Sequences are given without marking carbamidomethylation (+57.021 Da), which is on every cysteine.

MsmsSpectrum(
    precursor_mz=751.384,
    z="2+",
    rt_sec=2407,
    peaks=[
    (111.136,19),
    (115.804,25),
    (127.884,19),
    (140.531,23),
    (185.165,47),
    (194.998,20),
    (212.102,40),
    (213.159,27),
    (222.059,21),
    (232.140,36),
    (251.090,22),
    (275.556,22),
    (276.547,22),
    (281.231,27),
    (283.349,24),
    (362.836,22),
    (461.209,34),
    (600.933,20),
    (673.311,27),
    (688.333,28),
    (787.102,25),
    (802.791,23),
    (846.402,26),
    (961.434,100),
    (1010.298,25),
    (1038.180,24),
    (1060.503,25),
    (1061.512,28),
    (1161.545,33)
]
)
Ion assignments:
| m/z | ion |
|---|---|
| 185.165 | a2 |
| 213.159 | b2 |
| 232.140 | y2 |
| 461.209 | y5 |
| 688.333 | y7 |
| 846.402 | y9 |
| 961.434 | y10 |
| 1060.503 | y11 |
| 1061.512 | y11 M+1 |
| 1161.545 | y12 |
Call: VIQTVDSAVQGGDGR
ID confidence: 0.99
Alternatives: none
PTMs: none | Chemical formula: C61H104N20O24 | Theoretical neutral mass: 1500.7532 Da | Intensity explained: 46% | Protein match: Forkhead box K1 (foxk1, A0A8C4H657) | Species: Dicentrarchus labrax | Observed mass: 1500.753 Da

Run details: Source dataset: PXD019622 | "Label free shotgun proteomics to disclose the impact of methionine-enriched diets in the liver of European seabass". The specimen is from Dicentrarchus labrax. Sample conditions: material: liver; time: 85 days of feeding. The proteins had been digested by trypsin. Measured on Q Exactive.